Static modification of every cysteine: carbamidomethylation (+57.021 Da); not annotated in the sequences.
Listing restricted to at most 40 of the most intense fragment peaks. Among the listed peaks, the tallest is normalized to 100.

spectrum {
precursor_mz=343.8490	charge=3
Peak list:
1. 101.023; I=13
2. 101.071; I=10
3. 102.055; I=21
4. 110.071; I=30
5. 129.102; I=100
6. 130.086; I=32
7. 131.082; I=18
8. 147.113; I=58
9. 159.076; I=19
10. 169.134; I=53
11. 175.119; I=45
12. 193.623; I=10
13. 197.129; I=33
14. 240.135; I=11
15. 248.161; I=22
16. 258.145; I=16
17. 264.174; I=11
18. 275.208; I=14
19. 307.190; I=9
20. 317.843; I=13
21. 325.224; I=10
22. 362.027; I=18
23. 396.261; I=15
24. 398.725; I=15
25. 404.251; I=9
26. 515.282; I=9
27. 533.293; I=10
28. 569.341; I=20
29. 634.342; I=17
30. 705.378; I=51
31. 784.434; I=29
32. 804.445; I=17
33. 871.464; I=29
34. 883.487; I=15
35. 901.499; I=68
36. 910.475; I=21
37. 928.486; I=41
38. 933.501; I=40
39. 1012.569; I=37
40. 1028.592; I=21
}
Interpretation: TGSSQHAITK [99%]
Modifications: none
Calculated monoisotopic mass: 1028.5251 Da
Mass error: +0.1 ppm
Cleavages seen: 6 of 9
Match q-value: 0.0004
Labelled peaks:
y1-H2O	129.102
y1	147.113
y9	928.486
y1-NH3	130.086
H immonium	110.071
y7	784.434
y8	871.464
y2	248.161
y9-H2O	910.475
y5	569.341
b2	159.076
a2	131.082
Q immonium	101.071

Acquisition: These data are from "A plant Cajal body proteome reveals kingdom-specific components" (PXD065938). Organism of origin: Nicotiana benthamiana. Experimental condition: material: leaf nuclear fractions and isolated Cajal bodies; extract: fluorescence-activated sorted nuclei and particles, crosslink reversed; method: label-free, Orbitrap Exploris 480, top20 HCD; pooled peak list. enzyme=trypsin. The software merged each recognised isotope cluster into one peak at charge 1.